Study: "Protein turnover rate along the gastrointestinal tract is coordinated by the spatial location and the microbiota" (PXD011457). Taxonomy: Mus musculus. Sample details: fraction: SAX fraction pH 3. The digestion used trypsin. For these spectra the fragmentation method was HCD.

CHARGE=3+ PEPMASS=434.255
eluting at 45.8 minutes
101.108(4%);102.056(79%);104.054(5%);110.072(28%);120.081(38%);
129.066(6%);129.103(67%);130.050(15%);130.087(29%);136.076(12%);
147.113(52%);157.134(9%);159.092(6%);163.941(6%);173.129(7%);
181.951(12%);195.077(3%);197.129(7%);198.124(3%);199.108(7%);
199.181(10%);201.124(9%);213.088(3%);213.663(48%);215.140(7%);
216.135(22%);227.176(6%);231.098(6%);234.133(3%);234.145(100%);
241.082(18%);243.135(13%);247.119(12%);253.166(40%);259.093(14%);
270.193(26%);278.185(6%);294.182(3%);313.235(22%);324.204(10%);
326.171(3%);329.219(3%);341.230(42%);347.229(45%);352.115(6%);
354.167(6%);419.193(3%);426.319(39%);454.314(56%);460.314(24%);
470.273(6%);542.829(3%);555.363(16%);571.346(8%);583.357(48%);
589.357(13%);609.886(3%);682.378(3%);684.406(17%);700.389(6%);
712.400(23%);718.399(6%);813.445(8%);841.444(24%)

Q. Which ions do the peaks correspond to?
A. {"y1+": 147.113, "y2+": 234.145, "y3+": 347.229, "y4+": 460.314, "y5+": 589.357, "y6+": 718.399, "b2+": 270.193, "b3+": 341.230, "b4+": 454.314, "b5+": 583.357, "b6+": 712.400, "b7+": 841.444, "y1-H2O+": 129.103, "y1-NH3+": 130.087, "y2-H2O+": 216.135, "y3-H2O+": 329.219, "y5-H2O+": 571.346, "y6-H2O+": 700.389, "b2-NH3+": 253.166, "b3-NH3+": 324.204, "a3+": 313.235, "a4+": 426.319, "a5+": 555.363, "a6+": 684.406, "a7+": 813.445, "int LS-CO": 173.129, "int LL-CO": 199.181, "int LS": 201.124, "int LE-CO": 215.140, "int LL": 227.176, "int EE-CO": 231.098, "int EE-H2O": 241.082, "int LE": 243.135, "int EE": 259.093, "int RALE": 470.273, "immonium K": 101.108, "immonium E": 102.056}

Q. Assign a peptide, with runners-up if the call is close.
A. LRALEEELLSK
ID confidence: secure, 99%
Could also be: n/a

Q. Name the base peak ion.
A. The m/z 234.145 peak is y2+, meaning the last 2 residues (SK), charge 1+.

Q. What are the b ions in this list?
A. b2, b3, b4, b5, b6 and b7.

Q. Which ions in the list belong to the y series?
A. y1, y2, y3, y4, y5 and y6.

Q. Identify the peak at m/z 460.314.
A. The ion y4+ gives the peak at m/z 460.314; it corresponds to the last 4 residues (LLSK), charge 1+.